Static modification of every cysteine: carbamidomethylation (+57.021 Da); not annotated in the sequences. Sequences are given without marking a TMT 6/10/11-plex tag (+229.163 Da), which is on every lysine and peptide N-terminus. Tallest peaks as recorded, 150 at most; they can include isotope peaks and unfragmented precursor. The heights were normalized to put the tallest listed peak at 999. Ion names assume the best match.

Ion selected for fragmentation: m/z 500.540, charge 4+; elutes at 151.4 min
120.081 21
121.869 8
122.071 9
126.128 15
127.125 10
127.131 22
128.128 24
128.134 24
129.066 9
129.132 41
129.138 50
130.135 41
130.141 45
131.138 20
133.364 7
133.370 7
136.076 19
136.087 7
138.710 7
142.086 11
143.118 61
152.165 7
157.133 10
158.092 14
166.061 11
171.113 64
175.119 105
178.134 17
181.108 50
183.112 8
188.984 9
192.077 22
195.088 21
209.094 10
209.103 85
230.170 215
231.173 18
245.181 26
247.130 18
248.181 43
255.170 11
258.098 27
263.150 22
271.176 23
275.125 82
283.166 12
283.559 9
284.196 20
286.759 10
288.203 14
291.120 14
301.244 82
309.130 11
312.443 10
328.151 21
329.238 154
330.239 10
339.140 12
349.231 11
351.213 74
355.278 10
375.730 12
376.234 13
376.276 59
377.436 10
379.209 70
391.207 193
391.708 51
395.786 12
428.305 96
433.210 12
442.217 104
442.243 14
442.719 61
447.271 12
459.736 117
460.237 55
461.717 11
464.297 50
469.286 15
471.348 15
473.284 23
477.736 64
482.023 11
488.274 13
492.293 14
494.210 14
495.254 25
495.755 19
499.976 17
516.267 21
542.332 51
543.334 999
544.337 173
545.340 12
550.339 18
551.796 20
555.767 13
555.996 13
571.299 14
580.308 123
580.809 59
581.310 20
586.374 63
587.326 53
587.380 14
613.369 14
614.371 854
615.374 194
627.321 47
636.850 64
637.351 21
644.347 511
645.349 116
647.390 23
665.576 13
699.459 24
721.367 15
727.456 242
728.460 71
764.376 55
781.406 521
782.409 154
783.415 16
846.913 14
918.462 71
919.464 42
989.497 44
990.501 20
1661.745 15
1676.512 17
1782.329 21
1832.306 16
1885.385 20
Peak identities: y1 = 175.119, y2 = 288.203, y4 = 473.284, y5 = 587.326, y6 = 644.347, y7 = 781.406, y7++ = 391.207, y8 = 918.462, y8++ = 459.736, y9 = 989.497, y9++ = 495.254, y10++ = 551.796, y11++ = 580.308, y12++ = 636.850, b1 = 329.238, b2 = 428.305, b3 = 543.334, b4 = 614.371, b5 = 727.456, y1-NH3 = 158.092, y2-NH3 = 271.176, y6-NH3 = 627.321, y7-NH3 = 764.376, a1 = 301.244, a4 = 586.374, a5 = 699.459, internal LG-CO = 143.118, internal LG = 171.113, internal AH-CO = 181.108, internal HG = 195.088, internal AH = 209.103, internal HH-CO = 247.130, internal HH = 275.125, internal ILG = 284.196, internal HGN = 309.130, internal GLAH = 379.209, intact tag = 230.170, reporter ion = 126.128, reporter ion = 127.125, reporter ion = 127.131, reporter ion = 128.128, reporter ion = 128.134, reporter ion = 129.132, reporter ion = 129.138, reporter ion = 130.135, reporter ion = 130.141, reporter ion = 131.138, intact tag iso1 = 231.173, b1 iso1 = 330.239, y7++ iso1 = 391.708, y8++ iso1 = 460.237, y9++ iso1 = 495.755, b3 iso1 = 544.337, b3 iso2 = 545.340, y11++ iso1 = 580.809, y11++ iso2 = 581.310, a4 iso1 = 587.380, b4 iso1 = 615.374, y12++ iso1 = 637.351, y6 iso1 = 645.349, b5 iso1 = 728.460, y7 iso1 = 782.409, y7 iso2 = 783.415, y8 iso1 = 919.464, y9 iso1 = 990.501
Peptide call: VVDAILGLAHHGNGQLR, probability 99%
Backbone bonds with an ion: 15 of 16
Protein's organism: Homo sapiens

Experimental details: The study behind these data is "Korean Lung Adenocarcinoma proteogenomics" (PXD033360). Organism of origin: Homo sapiens. Enzyme: trypsin. The instrument was Q Exactive, and the fragmentation method was HCD.